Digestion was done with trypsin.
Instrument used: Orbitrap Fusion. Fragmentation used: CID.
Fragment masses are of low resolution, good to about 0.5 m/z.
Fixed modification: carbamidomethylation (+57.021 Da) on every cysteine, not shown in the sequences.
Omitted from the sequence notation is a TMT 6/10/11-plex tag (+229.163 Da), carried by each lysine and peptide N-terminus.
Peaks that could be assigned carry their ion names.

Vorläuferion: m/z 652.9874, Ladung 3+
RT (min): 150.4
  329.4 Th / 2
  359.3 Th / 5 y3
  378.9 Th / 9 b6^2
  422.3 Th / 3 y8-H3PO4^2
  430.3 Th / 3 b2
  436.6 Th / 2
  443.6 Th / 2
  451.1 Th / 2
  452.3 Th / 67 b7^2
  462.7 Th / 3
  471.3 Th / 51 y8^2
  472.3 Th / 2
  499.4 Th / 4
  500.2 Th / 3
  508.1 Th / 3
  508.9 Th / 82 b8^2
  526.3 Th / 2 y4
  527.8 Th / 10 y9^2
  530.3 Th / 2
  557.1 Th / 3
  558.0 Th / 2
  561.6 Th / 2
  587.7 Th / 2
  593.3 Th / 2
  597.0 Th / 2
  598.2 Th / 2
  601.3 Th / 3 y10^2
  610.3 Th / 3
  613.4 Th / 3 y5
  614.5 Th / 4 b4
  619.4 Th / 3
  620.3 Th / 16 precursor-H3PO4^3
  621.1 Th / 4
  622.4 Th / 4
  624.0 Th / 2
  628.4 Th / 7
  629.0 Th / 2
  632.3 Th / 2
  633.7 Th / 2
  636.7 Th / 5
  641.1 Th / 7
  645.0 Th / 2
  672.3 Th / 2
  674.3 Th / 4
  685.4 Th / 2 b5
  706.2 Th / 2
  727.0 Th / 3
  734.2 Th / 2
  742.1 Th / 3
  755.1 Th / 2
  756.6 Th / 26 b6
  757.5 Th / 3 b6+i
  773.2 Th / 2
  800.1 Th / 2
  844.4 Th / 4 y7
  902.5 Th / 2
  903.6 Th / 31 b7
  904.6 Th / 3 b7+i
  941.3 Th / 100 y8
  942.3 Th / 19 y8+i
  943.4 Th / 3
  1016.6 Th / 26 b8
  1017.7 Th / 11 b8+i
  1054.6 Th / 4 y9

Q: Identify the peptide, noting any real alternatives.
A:
1) LSSPAAFLPACSS[+79.9663]PSR	90%

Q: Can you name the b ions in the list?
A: b2, b4, b5, b6, b7 and b8.